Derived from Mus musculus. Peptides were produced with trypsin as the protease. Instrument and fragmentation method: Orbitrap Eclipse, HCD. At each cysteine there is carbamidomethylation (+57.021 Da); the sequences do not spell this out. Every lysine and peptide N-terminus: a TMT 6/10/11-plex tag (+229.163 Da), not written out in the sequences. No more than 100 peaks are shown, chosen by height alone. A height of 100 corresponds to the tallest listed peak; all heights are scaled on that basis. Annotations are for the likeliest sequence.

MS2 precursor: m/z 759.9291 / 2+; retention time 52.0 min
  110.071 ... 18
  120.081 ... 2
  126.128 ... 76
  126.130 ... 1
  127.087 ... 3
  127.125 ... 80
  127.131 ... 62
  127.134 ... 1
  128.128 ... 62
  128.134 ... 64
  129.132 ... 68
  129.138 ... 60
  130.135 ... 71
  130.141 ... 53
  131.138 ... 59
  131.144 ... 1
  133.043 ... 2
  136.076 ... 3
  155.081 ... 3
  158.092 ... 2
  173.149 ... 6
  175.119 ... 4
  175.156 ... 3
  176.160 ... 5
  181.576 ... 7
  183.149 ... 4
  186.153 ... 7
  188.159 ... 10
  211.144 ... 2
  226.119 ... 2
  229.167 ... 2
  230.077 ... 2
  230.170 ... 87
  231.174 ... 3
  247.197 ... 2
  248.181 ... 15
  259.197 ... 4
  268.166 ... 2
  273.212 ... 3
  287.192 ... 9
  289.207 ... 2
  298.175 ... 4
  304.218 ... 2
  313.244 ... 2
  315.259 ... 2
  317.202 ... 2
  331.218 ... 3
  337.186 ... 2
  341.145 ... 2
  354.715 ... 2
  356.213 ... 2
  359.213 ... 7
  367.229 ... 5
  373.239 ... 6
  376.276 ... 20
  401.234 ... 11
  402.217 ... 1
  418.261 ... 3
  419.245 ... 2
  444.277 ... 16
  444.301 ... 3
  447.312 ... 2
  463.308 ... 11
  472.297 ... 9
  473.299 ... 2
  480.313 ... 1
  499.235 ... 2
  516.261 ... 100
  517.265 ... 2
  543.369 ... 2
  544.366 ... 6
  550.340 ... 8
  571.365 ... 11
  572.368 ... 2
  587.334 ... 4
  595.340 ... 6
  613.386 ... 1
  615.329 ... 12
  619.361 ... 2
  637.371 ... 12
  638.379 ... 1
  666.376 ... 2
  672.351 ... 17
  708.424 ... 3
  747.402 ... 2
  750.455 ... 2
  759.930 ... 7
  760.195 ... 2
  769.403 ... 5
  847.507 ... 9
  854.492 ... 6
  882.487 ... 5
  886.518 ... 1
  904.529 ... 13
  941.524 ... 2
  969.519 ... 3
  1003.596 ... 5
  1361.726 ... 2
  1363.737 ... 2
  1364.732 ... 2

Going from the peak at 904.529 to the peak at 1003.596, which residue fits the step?
A gap of 99.067 fits valine (V), residue mass 99.068.

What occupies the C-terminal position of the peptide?
K = lysine.

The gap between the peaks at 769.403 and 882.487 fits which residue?
Between the peaks lies a gap of 113.084, matching leucine or isoleucine (L/I), for which the residue mass is 113.084.

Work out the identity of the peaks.
376.276 y(1), 463.308 y(2), 550.340 y(3), 637.371 y(4), 750.455 y(5), 847.507 y(6), 904.529 y(7), 1003.596 y(8), 287.192 b(1), 401.234 b(2), 516.261 b(3), 615.329 b(4), 672.351 b(5), 769.403 b(6), 882.487 b(7), 969.519 b(8), 619.361 y(4)-H2O, 886.518 y(7)-H2O, 499.235 b(3)-NH3, 259.197 a(1), 373.239 a(2), 587.334 a(4), 854.492 a(7), 941.524 a(8), 759.930 precursor++, 127.087 int(GP-CO), 155.081 int(GP), 183.149 int(PL-CO), 211.144 int(PL), 230.077 int(ND), 268.166 int(GPL), 298.175 int(PLS), 230.170 whole tag, 126.128 reporter ion, 126.130 reporter ion, 127.125 reporter ion, 127.131 reporter ion, 127.134 reporter ion, 128.128 reporter ion, 128.134 reporter ion, 129.132 reporter ion, 129.138 reporter ion, 130.135 reporter ion, 130.141 reporter ion, 131.138 reporter ion, 131.144 reporter ion, 231.174 whole tag 13C, 517.265 b(3) 13C, 638.379 y(4) 13C

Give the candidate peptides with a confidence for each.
{"GNDVGPLSSSK": 0.99}

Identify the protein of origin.
Arf-GAP with SH3 domain, ANK repeat and PH domain-containing protein 1 (Asap1, Q9QWY8), residues 873 to 883.